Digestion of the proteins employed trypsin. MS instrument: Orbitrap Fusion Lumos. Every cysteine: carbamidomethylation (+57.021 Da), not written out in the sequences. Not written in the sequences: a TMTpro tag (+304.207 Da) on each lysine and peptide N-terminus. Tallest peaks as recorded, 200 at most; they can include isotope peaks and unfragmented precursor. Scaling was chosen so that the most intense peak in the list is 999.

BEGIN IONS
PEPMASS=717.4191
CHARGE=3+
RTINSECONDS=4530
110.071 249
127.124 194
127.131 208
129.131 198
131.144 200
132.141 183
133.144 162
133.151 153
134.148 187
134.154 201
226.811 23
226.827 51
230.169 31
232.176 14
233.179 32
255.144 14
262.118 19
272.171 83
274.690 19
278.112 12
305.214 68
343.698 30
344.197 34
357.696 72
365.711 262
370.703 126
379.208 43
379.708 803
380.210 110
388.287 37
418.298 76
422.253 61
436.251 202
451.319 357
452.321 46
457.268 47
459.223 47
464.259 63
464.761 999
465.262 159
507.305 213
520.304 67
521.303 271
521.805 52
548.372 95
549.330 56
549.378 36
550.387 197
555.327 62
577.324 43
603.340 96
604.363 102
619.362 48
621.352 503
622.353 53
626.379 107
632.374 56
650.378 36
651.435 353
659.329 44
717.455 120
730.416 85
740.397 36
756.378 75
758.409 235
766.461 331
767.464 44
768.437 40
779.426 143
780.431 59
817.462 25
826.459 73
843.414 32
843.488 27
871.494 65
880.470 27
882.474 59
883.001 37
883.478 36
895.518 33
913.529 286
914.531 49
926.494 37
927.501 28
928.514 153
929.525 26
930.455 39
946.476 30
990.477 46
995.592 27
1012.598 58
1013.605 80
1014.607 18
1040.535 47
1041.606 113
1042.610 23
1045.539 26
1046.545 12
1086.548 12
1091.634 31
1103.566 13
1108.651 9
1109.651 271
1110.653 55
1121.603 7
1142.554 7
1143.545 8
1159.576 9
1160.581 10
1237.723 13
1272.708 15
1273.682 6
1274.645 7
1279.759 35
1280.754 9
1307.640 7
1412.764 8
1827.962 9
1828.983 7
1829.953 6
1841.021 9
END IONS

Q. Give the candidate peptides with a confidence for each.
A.
1) GGTTHIGLPVFN(+0.98)TVK [99%]

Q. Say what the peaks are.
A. imm(H) (110.07) | reporter ion (127.12) | reporter ion (127.13) | reporter ion (129.13) | reporter ion (131.14) | reporter ion (132.14) | reporter ion (133.14) | reporter ion (133.15) | reporter ion (134.15) | reporter ion (134.15) | tag ion (305.21) | internal PVF (344.20) | b5-H2O^2 (370.70) | b5^2 (379.71) | b5^2 iso1 (380.21) | b6^2 (436.25) | y1 (451.32) | y1 iso1 (452.32) | y5^2 (457.27) | internal PVFN(+0.98) (459.22) | b7^2 (464.76) | b7^2 iso1 (465.26) | b3 (520.30) | b8^2 (521.30) | b8^2 iso1 (521.81) | y2 (550.39) | y7^2 (555.33) | b4-H2O (603.34) | b10^2 (619.36) | b4 (621.35) | b4 iso1 (622.35) | y3 (651.44) | a5 (730.42) | b5-H2O (740.40) | b5 (758.41) | y4 (766.46) | y4 iso1 (767.46) | b6 (871.49) | y5-H2O (895.52) | y5 (913.53) | y5 iso1 (914.53) | b7 (928.51) | b7 iso1 (929.53) | y6 (1012.60) | a8 (1013.61) | a8 iso1 (1014.61) | b8 (1041.61) | b8 iso1 (1042.61) | y7-H2O (1091.63) | y7 (1109.65) | y7 iso1 (1110.65) | b10 (1237.72) | y9 (1279.76) | y9 iso1 (1280.75)

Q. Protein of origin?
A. Succinate--CoA ligase [ADP-forming] subunit alpha (sucD, Q6MGW0), residues 44 to 58.

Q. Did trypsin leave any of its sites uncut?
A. Missed sites: 0.